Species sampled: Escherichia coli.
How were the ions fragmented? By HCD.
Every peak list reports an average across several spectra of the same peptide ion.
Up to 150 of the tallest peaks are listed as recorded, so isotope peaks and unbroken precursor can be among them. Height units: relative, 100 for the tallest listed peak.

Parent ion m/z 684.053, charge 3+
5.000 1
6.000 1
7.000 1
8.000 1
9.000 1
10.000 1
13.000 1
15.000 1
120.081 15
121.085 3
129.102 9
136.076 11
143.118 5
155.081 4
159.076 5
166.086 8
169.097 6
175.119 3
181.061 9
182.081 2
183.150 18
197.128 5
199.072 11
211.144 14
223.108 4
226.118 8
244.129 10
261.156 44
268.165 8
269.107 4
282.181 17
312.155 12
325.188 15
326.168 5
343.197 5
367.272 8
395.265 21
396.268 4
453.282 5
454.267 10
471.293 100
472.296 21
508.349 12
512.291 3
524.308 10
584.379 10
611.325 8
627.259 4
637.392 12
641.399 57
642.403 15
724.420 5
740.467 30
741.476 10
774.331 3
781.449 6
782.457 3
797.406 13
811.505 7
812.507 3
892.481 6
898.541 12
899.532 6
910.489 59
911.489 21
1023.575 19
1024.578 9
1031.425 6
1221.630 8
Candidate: LPALIESGELESAVGLPINK
Est. probability: 0.98
Mods: none | Matched intensity: 81% | Residues whose order the peaks leave open: L1-P2, P17-I18, N19-K20
What each peak is: y1-H2O 129.102, internal SA 159.076, internal PA 169.097, a2 183.150, b2 211.144, y2-NH3 244.129, y2 261.156, internal GLP 268.165, b3 282.181, internal PIN 325.188, a4 367.272, b4 395.265, b4 iso1 396.268, y4-H2O 453.282, y4-NH3 454.267, y4 471.293, y4 iso1 472.296, b5 508.349, internal PALIE 524.308, y5 584.379, b6 637.392, y6 641.399, y6 iso1 642.403, b7 724.420, y7 740.467, y7 iso1 741.476, b8 781.449, b8 iso1 782.457, y8 811.505, y8 iso1 812.507, b9-H2O 892.481, y9 898.541, y9 iso1 899.532, b9 910.489, b9 iso1 911.489, b10 1023.575, b10 iso1 1024.578, b12-H2O 1221.630